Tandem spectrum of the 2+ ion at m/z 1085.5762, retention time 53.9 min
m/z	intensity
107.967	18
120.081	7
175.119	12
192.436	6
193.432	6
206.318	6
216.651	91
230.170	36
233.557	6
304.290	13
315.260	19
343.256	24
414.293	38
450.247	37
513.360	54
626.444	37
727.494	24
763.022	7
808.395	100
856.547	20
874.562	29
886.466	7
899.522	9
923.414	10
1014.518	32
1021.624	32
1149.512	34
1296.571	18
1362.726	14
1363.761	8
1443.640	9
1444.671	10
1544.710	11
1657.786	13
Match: (tmt)-IAVLTFFPEN(deam)GVSDFQR (99%)
PTMs: a TMT 6/10/11-plex tag on the N-terminus and deamidation on N10 | Molecular formula: C98[13C]4H153N22[15N]O29 | Explained intensity: 73% | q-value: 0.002 | Taxon: Rattus norvegicus | Precursor neutral mass: 2169.138 Da
Peak annotations: {"imm. F": 120.08, "y1+": 175.12, "tag ion": 230.17, "a1+": 315.26, "b1+": 343.26, "b2+": 414.29, "y3+": 450.25, "b3+": 513.36, "b4+": 626.44, "b5+": 727.49, "y7+": 808.40, "b6-H2O+": 856.55, "b6+": 874.56, "y8+": 923.41, "b7+": 1021.62, "y10+": 1149.51, "y11+": 1296.57, "b10+": 1362.73, "y12+": 1443.64, "y13+": 1544.71, "y14+": 1657.79}

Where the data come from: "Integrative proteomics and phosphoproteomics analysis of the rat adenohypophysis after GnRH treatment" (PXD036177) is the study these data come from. organism=Rattus norvegicus. Recorded for this sample: material: adenohypophysis; multiplexed conditions: negative control and GnRH (gonadorelin) treated. The proteins had been digested by trypsin. MS2 spectra: HCD, acquired on Q Exactive HF.